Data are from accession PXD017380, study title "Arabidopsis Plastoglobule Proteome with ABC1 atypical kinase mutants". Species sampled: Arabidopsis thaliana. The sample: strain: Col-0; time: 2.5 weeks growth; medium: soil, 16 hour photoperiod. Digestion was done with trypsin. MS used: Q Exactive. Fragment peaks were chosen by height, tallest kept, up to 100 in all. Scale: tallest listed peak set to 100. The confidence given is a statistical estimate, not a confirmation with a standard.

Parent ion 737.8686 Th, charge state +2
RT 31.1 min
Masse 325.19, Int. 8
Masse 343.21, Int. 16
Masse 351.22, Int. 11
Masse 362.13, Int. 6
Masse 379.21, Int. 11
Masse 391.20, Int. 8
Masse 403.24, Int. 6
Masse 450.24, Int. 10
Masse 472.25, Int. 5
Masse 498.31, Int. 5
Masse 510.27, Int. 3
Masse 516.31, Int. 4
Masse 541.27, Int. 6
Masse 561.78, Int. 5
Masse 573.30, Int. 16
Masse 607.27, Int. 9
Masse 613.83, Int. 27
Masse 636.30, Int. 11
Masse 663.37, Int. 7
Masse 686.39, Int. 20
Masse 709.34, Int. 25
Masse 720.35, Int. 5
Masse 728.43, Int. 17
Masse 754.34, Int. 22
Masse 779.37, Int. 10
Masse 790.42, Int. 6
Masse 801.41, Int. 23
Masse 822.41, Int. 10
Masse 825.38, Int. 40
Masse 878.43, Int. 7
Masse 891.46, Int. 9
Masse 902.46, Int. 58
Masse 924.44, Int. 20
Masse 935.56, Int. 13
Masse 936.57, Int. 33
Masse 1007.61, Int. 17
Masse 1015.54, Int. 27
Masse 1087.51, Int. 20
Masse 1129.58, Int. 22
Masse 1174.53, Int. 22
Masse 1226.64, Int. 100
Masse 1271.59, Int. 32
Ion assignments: y3 343.21, y4 472.25, y5 573.30, y6 686.39, y7 801.41, y8 902.46, y9 1015.54, y10 1129.58, y11 1226.64, y11^2 613.83, internal-PNI 325.19, internal-PNITD 541.27
Likeliest peptide: M[+15.9949]TPNITDITEPAR [99%]
Mods: oxidation on M1
Chemical formula: C61H103N17O23S
Monoisotopic mass: 1473.7133 Da
Error: +6.3 ppm
Backbone bonds with an ion: 9 of 12
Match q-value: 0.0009